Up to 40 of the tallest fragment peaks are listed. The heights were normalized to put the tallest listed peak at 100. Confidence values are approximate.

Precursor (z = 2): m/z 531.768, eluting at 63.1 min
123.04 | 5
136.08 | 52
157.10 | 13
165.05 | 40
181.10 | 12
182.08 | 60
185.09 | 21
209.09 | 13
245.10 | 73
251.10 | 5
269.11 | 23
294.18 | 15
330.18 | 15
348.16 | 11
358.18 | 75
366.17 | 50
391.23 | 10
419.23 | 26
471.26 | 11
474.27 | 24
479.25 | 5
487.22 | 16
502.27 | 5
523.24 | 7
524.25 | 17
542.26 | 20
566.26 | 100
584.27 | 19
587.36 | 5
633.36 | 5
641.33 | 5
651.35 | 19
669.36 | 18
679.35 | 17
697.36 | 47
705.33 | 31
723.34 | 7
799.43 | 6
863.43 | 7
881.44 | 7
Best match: EPLPM[+15.9949]LPSY
Match probability: 99%
Modified residues: oxidation on M5 | Theoretical neutral mass: 1061.5103 Da | Share of listed intensity explained: 78% | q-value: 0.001 | Protein match: DNA topoisomerase 2-alpha (TOP2A, P11388) | Protein's organism: Homo sapiens | Neutral mass: 1061.521 Da | Residues whose order the peaks leave open: E1-L3, P4-M5
Interpreted peaks:
136.08 → Imm-Y
157.10 → internal PS-CO
182.08 → y1
185.09 → internal PS
209.09 → b2-H2O
245.10 → internal PM[+15.9949]
251.10 → y2-H2O
269.11 → y2
348.16 → y3-H2O
358.18 → internal LPM[+15.9949]
366.17 → y3
419.23 → b4-H2O
471.26 → internal LPM[+15.9949]L
479.25 → y4
542.26 → internal PM[+15.9949]LPS
566.26 → b5-H2O
584.27 → b5
633.36 → b6-CH4SO
669.36 → a6
679.35 → b6-H2O
697.36 → b6
705.33 → y6-H2O
723.34 → y6
863.43 → b8-H2O
881.44 → b8

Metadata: Taxon: Homo sapiens. Sample preparation did not include digestion with a protease. The measurements were made on Q Exactive.